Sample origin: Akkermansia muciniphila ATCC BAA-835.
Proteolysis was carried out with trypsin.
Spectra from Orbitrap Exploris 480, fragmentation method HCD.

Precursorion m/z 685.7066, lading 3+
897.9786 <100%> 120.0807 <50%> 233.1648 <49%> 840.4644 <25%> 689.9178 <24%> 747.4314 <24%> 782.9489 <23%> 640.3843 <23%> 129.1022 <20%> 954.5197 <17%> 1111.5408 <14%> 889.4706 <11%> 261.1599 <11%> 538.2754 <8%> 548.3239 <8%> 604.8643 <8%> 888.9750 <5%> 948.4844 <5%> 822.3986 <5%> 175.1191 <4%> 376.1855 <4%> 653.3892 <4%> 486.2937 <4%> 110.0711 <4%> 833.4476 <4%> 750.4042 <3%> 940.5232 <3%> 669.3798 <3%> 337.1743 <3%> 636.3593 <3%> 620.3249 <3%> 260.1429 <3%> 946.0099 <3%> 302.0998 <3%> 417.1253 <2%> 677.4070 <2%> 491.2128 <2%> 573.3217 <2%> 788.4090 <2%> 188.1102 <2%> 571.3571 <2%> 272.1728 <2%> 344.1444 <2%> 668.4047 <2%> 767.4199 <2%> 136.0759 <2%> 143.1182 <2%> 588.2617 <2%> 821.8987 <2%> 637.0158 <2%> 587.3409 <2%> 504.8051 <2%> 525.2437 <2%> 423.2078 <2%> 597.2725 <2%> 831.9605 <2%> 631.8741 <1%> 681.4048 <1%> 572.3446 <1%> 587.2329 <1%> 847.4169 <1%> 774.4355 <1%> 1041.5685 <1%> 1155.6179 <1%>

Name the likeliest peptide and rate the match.
#1 FLDDADVALSLKNPPRQR (99%)

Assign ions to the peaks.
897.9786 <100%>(y16²⁺) 120.0807 <50%>(Imm-F) 233.1648 <49%>(a2) 840.4644 <25%>(y15²⁺) 689.9178 <24%>(y12²⁺) 747.4314 <24%>(y13²⁺) 782.9489 <23%>(y14²⁺) 640.3843 <23%>(y11²⁺) 129.1022 <20%>(?) 954.5197 <17%>(y17²⁺) 1111.5408 <14%>(?) 889.4706 <11%>(y16-NH3²⁺) 261.1599 <11%>(b2) 538.2754 <8%>(?) 548.3239 <8%>(y9²⁺) 604.8643 <8%>(y10²⁺) 888.9750 <5%>(y16-H2O²⁺) 948.4844 <5%>(?) 822.3986 <5%>(?) 175.1191 <4%>(y1) 376.1855 <4%>(b3) 653.3892 <4%>(y5) 486.2937 <4%>(?) 110.0711 <4%>(?) 833.4476 <4%>(?) 750.4042 <3%>(?) 940.5232 <3%>(?) 669.3798 <3%>(?) 337.1743 <3%>(?) 636.3593 <3%>(y5-NH3) 620.3249 <3%>(?) 260.1429 <3%>(?) 946.0099 <3%>(y17-NH3²⁺) 302.0998 <3%>(int DDA) 417.1253 <2%>(int DDAD) 677.4070 <2%>(?) 491.2128 <2%>(b4) 573.3217 <2%>(?) 788.4090 <2%>(?) 188.1102 <2%>(?) 571.3571 <2%>(?) 272.1728 <2%>(?) 344.1444 <2%>(int LDD) 668.4047 <2%>(?) 767.4199 <2%>(y6) 136.0759 <2%>(?) 143.1182 <2%>(?) 588.2617 <2%>(?) 821.8987 <2%>(?) 637.0158 <2%>(?) 587.3409 <2%>(?) 504.8051 <2%>(y8²⁺) 525.2437 <2%>(?) 423.2078 <2%>(?) 597.2725 <2%>(?) 831.9605 <2%>(?) 631.8741 <1%>(y11-NH3²⁺) 681.4048 <1%>(y12-NH3²⁺) 572.3446 <1%>(?) 587.2329 <1%>(?) 847.4169 <1%>(?) 774.4355 <1%>(y14-NH3²⁺) 1041.5685 <1%>(?) 1155.6179 <1%>(?)
Probably co-isolated: MKYDFDTVVPR, 2+, precursor 685.84. Ions: b2 260.1429, y2 272.1728, b3 423.2078, y5 571.3571, y7 833.4476, y8 948.4844, y9 1111.5408